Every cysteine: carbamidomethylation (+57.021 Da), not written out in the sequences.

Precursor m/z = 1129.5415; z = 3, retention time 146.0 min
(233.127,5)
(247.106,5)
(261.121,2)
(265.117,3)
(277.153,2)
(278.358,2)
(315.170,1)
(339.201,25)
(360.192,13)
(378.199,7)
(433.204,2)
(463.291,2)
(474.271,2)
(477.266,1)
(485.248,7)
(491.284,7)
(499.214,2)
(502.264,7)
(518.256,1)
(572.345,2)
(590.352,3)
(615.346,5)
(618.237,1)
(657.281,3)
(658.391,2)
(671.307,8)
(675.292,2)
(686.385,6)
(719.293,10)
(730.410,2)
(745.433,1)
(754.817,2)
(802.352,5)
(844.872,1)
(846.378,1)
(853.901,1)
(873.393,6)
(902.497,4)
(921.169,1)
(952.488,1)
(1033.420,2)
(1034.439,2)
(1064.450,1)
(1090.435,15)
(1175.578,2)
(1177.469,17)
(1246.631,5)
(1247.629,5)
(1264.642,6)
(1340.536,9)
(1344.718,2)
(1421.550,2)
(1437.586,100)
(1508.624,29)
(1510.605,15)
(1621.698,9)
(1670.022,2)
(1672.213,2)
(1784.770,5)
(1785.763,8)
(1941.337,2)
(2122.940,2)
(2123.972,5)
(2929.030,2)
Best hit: YTIIVSATASDAAPLQYLAPYSGCAMGEYFR 99%
Modifications: only the fixed ones | Chemical formula: C153H228N36O47S2 | Intensity explained: 85% | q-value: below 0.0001 | Order not fixed by the main ion series: Y1-T2, S6-A13, P14-Q16, G27-E28, Y29-R31
Matched peaks:
ion	m/z
int. PY-CO	233.127
b2-H2O	247.106
int. PY	261.121
b2	265.117
int. YL	277.153
int. PLQ	339.201
b3-H2O	360.192
b3	378.199
a4	463.291
y3	485.248
b4	491.284
int. PLQY	502.264
b5-H2O	572.345
b5	590.352
int. PLQYL	615.346
y5	671.307
int. PLQYLA	686.385
y12^2	719.293
b7-H2O	730.410
y13^2	754.817
y6	802.352
y7	873.393
b9-H2O	902.497
y8	1033.420
y9	1090.435
b12-H2O	1175.578
y10	1177.469
b13-H2O	1246.631
b13-H2O 13C	1247.629
b13	1264.642
y11	1340.536
y12	1437.586
y13	1508.624
y14	1621.698
y15	1784.770
y15 13C	1785.763
y18	2122.940

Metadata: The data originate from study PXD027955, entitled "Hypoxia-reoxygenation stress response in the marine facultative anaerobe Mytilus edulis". The biological source of the sample is Mytilus edulis. Recorded for this sample: material: digestive gland mitochondria; extract: phosphoprotein enrichment; treatment: hypoxia-reoxygenation (10 min anoxia, 15 min reoxygenation). The proteins had been digested by trypsin. Acquisition was done on Q Exactive.